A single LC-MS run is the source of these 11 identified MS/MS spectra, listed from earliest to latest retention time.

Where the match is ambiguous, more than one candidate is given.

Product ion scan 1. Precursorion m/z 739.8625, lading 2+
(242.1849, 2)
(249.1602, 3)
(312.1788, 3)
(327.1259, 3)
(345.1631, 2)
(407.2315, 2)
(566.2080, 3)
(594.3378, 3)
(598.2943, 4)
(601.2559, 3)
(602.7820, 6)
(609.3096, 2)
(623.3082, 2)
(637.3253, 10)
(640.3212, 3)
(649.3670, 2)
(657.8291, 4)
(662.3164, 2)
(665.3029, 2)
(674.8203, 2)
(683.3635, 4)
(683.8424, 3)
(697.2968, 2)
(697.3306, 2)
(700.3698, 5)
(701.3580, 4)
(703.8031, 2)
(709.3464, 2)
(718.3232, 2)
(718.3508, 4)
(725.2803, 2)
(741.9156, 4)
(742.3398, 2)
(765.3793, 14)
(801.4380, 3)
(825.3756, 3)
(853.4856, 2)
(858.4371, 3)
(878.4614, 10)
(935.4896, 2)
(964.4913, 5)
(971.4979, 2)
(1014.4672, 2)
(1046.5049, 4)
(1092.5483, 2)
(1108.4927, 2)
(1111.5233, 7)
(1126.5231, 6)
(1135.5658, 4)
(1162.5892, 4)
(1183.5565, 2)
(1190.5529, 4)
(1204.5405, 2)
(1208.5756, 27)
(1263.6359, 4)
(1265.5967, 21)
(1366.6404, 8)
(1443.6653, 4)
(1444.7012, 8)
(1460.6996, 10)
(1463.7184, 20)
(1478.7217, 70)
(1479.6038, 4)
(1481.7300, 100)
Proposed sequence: SQQEQIQTEIM[+15.9949]K
Reliability: highly likely
Precursor error: +1.5 ppm; Bonds covered: 5 of 11; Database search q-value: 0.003; Protein match: Peptidase C1A papain C-terminal domain-containing protein (EDS130_LOCUS36979, A0A815LSA4); Protein positions: 164-175
Interpreted peaks:
1478.7217 prec
765.3793 y(6)
878.4614 y(7)
637.3253 y(5)
1135.5658 y(9)
825.3756 b(7)-NH3
327.1259 b(3)-NH3
601.2559 b(5)
407.2315 y(3)
623.3082 y(10)-H2O 2+
Probably mixed in: ITGPPSSMDQYKR (2+), giving y(4) 594.3378, y(8) 1014.4672, y(9) 1111.5233, y(10) 1208.5756, y(11) 1265.5967, y(12) 1366.6404

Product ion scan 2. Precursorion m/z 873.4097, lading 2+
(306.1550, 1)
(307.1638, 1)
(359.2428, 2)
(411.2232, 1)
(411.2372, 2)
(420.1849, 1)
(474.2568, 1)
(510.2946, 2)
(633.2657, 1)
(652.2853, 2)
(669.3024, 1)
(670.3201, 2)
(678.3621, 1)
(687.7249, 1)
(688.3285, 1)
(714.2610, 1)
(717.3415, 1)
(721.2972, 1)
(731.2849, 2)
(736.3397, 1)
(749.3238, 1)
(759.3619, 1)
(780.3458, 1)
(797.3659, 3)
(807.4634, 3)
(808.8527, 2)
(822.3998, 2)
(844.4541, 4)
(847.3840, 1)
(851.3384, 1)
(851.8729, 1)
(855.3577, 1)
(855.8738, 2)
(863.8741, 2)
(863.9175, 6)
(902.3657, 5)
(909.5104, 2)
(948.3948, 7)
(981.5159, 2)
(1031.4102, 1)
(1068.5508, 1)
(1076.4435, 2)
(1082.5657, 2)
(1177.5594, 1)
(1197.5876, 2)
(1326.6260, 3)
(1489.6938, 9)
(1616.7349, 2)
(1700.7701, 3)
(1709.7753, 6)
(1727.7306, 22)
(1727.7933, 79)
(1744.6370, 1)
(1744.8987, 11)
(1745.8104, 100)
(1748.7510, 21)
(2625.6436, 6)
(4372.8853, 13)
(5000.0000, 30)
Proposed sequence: QQYEESHEQIDALR
Reliability: highly likely
Precursor error: +1.8 ppm; Bonds covered: 8 of 13; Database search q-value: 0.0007
Interpreted peaks:
1745.8104 prec
1489.6938 y(12)
902.3657 b(7)
844.4541 y(7)
1326.6260 y(11)
981.5159 y(8)
359.2428 y(3)
1197.5876 y(10)
1068.5508 y(9)
1031.4102 b(8)
721.2972 b(12)-NH3 2+
420.1849 b(3)
736.3397 y(12)-H2O 2+

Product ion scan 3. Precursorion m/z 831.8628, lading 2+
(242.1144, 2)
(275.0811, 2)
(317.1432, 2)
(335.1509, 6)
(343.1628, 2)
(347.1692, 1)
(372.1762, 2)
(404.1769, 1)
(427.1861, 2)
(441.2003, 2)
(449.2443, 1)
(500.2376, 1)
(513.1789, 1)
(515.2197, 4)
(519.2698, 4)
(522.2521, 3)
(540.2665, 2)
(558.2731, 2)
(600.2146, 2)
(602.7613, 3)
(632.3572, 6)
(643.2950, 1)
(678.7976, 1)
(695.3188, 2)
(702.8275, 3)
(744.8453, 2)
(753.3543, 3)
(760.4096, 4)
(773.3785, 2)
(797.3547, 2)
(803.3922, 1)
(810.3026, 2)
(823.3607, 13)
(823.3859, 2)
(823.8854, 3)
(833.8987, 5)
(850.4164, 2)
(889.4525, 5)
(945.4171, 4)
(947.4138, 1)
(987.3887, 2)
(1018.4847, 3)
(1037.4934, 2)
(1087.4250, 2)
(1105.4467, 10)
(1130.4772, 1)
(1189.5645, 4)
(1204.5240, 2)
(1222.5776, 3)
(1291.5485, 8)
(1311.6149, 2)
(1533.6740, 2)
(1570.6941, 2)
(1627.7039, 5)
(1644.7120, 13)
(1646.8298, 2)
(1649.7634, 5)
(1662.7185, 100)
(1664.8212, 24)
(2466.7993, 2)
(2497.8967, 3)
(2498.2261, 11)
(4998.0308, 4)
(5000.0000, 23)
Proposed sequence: EEISVC[+57.0215]NPSHYGDR
Reliability: almost certain
Precursor error: +0.4 ppm; Bonds covered: 6 of 13; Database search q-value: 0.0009
Interpreted peaks:
1662.7185 prec
1105.4467 y(9)
1291.5485 y(11)
945.4171 y(8)
602.7613 y(10) 2+
441.2003 b(4)-H2O
540.2665 b(5)-H2O
1533.6740 y(13)
372.1762 b(3)
558.2731 b(5)
1204.5240 y(10)
347.1692 y(3)
Probably mixed in: SATTNGNEEQLAIC[+57.0215]R (2+), giving y(2) 335.1509, y(4) 519.2698, y(5) 632.3572, y(6) 760.4096, y(7) 889.4525, y(10) 1189.5645

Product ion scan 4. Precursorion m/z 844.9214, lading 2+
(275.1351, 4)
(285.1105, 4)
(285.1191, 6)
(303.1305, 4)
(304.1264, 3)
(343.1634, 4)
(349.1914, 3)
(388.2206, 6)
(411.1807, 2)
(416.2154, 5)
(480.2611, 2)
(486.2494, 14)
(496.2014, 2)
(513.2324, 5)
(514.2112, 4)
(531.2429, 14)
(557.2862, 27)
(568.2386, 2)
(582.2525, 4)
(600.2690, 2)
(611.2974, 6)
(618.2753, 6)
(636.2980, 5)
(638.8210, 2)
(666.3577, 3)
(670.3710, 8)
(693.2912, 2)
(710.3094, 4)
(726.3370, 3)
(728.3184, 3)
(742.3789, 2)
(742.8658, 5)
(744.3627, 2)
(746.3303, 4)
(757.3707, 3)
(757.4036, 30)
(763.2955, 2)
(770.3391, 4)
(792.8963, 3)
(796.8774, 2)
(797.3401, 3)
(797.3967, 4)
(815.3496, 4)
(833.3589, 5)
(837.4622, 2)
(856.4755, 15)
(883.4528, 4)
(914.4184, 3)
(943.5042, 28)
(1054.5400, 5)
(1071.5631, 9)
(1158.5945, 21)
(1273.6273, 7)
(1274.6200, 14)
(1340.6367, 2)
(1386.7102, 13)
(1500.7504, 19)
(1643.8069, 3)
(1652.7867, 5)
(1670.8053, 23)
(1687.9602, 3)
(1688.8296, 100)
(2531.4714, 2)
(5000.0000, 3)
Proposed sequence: STNLDSQSVSIAHAMK
Reliability: almost certain
Precursor error: +4.9 ppm; Bonds covered: 12 of 15; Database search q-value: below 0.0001
Interpreted peaks:
1688.8296 prec
757.4036 y(7)
943.5042 y(9)
557.2862 y(5)
1158.5945 y(11)
1500.7504 y(14)
856.4755 y(8)
486.2494 y(4)
531.2429 b(5)
1386.7102 y(13)
1071.5631 y(10)
670.3710 y(6)
1273.6273 y(12)
388.2206 a(4)
618.2753 b(6)
285.1191 b(3)-H2O
833.3589 b(8)
416.2154 b(4)
1054.5400 y(10)-NH3
513.2324 b(5)-H2O
815.3496 b(8)-H2O
275.1351 a(3)
514.2112 b(5)-NH3
343.1634 internal-NLD
303.1305 b(3)
746.3303 b(7)
914.4184 b(9)-H2O
349.1914 y(3)
792.8963 y(15)-NH3 2+
728.3184 b(7)-H2O
600.2690 b(6)-H2O
1340.6367 b(13)
411.1807 internal-AHAM

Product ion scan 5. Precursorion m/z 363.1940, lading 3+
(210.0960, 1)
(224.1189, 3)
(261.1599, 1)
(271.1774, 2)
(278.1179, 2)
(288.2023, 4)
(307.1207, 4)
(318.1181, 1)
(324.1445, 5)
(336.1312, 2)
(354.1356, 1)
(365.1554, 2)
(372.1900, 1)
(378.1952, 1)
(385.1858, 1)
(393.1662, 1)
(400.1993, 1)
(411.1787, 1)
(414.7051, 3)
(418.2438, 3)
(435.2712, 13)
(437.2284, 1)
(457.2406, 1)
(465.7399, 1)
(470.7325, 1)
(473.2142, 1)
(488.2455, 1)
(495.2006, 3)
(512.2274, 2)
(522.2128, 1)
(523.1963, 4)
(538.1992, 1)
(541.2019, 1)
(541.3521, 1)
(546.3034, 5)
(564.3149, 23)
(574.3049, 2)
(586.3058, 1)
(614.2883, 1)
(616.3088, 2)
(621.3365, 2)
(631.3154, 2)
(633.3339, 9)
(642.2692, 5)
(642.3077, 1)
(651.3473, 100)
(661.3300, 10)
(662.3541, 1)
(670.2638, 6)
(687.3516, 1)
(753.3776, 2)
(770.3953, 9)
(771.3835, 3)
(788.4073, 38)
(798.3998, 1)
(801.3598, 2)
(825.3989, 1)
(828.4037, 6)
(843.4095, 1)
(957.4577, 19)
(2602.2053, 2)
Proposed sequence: LWHSEFIR
Reliability: almost certain
Precursor error: -0.8 ppm; Bonds covered: 5 of 7; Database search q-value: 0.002; Protein match: EF-hand domain-containing protein (EDS130_LOCUS20809, A0A814YT80); Protein positions: 36-43
Interpreted peaks:
651.3473 y(5)
788.4073 y(6)
564.3149 y(4)
957.4577 y(7)-NH3
435.2712 y(3)
633.3339 y(5)-H2O
770.3953 y(6)-H2O
324.1445 internal-WH
546.3034 y(4)-H2O
288.2023 y(2)
771.3835 y(6)-NH3
418.2438 y(3)-NH3
271.1774 y(2)-NH3
393.1662 internal-WHS-H2O
261.1599 internal-FI
411.1787 internal-WHS
437.2284 b(3)

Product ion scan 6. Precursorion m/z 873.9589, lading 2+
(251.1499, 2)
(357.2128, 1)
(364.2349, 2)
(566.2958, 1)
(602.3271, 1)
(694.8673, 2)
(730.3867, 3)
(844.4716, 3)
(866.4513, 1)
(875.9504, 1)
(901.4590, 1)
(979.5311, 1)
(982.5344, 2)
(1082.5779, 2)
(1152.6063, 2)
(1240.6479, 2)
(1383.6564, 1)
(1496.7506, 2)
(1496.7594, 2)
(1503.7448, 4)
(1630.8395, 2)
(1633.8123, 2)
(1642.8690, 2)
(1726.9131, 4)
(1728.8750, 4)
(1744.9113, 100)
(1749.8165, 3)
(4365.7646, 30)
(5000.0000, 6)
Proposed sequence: LHLSDSDLQNIAQHR
Reliability: highly likely
Precursor error: +12.8 ppm; Bonds covered: 6 of 14; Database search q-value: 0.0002
Interpreted peaks:
1633.8123 y(14)
251.1499 b(2)
364.2349 b(3)
1496.7506 y(13)
979.5311 y(8)
866.4513 y(7)
566.2958 b(5)
1383.6564 y(12)

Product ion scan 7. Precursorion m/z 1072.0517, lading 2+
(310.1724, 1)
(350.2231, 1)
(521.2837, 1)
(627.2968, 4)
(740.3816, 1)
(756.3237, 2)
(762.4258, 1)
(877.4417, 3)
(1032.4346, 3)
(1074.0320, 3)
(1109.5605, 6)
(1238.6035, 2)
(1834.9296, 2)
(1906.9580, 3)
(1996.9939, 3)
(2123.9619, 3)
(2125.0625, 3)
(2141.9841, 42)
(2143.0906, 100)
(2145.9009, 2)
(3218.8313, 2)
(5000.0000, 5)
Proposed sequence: VHIGNVQNQYIHIWMYK
Reliability: highly likely
Precursor error: +2.6 ppm; Bonds covered: 8 of 16; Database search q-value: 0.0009
Interpreted peaks:
2143.0906 prec
627.2968 y(4)
1996.9939 b(16)
1906.9580 y(15)
877.4417 y(6)
521.2837 b(5)
310.1724 y(2)
350.2231 b(3)
740.3816 y(5)

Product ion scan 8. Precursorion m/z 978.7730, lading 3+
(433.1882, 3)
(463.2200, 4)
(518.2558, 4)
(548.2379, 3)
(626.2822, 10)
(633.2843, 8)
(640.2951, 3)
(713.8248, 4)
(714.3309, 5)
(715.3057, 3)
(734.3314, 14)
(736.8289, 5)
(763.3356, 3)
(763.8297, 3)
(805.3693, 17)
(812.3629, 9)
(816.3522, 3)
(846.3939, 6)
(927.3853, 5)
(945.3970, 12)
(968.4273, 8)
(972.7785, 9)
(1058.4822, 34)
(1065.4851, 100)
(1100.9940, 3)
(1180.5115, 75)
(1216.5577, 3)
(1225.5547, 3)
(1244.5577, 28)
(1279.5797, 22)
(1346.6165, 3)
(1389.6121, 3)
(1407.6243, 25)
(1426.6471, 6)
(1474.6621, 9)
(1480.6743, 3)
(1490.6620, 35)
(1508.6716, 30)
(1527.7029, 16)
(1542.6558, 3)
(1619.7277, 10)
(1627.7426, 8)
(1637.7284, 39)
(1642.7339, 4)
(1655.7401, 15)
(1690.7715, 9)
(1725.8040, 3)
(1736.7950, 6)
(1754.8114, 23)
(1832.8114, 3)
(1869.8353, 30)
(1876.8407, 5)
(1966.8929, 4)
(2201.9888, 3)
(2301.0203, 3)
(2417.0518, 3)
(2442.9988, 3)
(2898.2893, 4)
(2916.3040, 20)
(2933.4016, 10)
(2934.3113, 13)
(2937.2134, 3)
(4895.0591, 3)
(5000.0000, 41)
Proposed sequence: EHEATFTEIWYTFVDPYATDVDER
Reliability: almost certain
Precursor error: -2.0 ppm; Bonds covered: 15 of 23; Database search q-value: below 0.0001
Interpreted peaks:
1065.4851 y(9)
1180.5115 y(10)
1637.7284 b(13)-H2O
1490.6620 b(12)-H2O
1058.4822 b(9)
1869.8353 b(15)
1508.6716 b(12)
1244.5577 b(10)
1407.6243 b(11)
1754.8114 b(14)
1279.5797 y(11)
805.3693 y(7)
1527.7029 y(13)
1655.7401 b(13)
734.3314 y(6)
2934.3113 prec
945.3970 b(8)
972.7785 prec-H2O 3+
1690.7715 y(14)
1627.7426 a(13)
633.2843 y(5)
968.4273 y(8)
1426.6471 y(12)
1736.7950 b(14)-H2O
1876.8407 y(15)
927.3853 b(8)-H2O
714.3309 y(12) 2+ iso1
463.2200 internal-TFVD
713.8248 y(12) 2+
1966.8929 b(16)
518.2558 y(4)
1389.6121 b(11)-H2O
1225.5547 y(20)-H2O 2+
715.3057 b(6)
2417.0518 b(20)
816.3522 b(7)
1100.9940 b(18) 2+
548.2379 internal-PYATD
1216.5577 a(10)
2201.9888 y(18)-H2O
640.2951 y(11) 2+
1480.6743 a(12)

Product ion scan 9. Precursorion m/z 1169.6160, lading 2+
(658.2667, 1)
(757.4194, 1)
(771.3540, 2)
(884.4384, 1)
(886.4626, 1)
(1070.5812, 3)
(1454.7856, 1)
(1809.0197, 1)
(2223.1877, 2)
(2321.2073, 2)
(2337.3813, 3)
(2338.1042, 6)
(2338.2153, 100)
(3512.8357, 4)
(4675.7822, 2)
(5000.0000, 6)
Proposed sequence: DGLEDQLLADVVALERPDLEK
Reliability: highly likely
Precursor error: +4.7 ppm; Bonds covered: 8 of 20; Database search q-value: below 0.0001
Interpreted peaks:
2338.2153 prec
1070.5812 y(9)
2223.1877 y(20)
771.3540 b(7)
757.4194 y(6)
658.2667 b(6)
886.4626 y(7)
1454.7856 y(13)
1809.0197 y(16)
884.4384 b(8)

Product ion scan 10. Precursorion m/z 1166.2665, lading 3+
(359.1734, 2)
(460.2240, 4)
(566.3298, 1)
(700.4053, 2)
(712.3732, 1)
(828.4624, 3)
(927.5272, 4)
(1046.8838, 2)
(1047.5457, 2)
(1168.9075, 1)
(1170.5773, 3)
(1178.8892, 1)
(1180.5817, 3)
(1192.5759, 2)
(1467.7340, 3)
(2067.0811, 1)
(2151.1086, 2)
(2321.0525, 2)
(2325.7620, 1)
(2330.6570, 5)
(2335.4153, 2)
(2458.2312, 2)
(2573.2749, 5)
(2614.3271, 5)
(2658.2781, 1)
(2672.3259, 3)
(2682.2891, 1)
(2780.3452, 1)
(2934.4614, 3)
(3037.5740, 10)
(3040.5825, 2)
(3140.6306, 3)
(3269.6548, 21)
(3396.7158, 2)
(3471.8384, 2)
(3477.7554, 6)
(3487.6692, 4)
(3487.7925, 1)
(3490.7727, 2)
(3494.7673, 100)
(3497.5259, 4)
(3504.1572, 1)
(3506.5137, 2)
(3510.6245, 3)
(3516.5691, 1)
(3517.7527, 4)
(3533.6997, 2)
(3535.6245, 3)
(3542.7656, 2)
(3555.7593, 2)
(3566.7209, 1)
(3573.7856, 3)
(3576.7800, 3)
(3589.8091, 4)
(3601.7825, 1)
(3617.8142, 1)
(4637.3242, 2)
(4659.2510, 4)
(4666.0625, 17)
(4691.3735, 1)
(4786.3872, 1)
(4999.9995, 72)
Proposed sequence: NLMTPVNLGVC[+57.0215]FGPSLLRPEFETVSSIYDIK
Reliability: highly likely
Precursor error: -0.2 ppm; Bonds covered: 10 of 30; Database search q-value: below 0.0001
Interpreted peaks:
3269.6548 y(29)
3037.5740 y(27)
2614.3271 y(23)
2573.2749 b(23)
460.2240 b(4)
2672.3259 b(24)
1047.5457 y(18) 2+
2151.1086 y(19)
2458.2312 y(21)
359.1734 b(3)
2067.0811 b(19)

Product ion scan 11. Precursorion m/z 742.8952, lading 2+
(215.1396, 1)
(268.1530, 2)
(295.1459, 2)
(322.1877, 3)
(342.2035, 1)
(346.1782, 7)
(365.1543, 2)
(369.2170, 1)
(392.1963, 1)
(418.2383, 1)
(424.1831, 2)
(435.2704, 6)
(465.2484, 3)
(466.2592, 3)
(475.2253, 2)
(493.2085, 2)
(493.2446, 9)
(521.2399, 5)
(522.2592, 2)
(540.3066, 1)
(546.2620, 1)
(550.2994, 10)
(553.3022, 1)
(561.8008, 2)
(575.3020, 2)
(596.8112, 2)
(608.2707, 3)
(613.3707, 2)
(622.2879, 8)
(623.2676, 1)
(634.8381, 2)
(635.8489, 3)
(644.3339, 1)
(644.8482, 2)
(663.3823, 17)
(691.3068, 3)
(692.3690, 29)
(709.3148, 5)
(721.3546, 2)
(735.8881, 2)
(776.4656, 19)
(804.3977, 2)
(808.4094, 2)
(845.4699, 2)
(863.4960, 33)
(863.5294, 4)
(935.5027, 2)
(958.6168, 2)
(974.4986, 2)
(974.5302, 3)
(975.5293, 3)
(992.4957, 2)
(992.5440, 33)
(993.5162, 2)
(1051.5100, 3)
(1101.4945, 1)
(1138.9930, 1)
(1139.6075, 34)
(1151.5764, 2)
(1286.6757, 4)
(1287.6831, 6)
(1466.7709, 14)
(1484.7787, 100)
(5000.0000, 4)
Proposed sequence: TPFFESLIDLFR
Reliability: almost certain
Precursor error: +3.2 ppm; Bonds covered: 10 of 11; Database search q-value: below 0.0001
Interpreted peaks:
1484.7787 prec
1139.6075 y(9)
992.5440 y(8)
863.4960 y(7)
692.3690 y(11) 2+
776.4656 y(6)
663.3823 y(5)
550.2994 y(4)
493.2446 b(4)
622.2879 b(5)
346.1782 b(3)
1287.6831 y(10) iso1
435.2704 y(3)
521.2399 internal-PFFE
709.3148 b(6)
1286.6757 y(10)
322.1877 y(2)
691.3068 b(6)-H2O
974.5302 y(8)-H2O
465.2484 a(4)
608.2707 internal-PFFES
804.3977 b(7)-H2O
295.1459 internal-FF
721.3546 internal-PFFESL
634.8381 y(10)-H2O 2+
561.8008 y(9)-NH3 2+
392.1963 internal-PFF
342.2035 internal-LID

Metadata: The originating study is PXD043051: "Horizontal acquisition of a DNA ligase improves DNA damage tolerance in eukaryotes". Sampled organism(s): Adineta vaga. Proteolysis: trypsin. MS used: timsTOF Pro.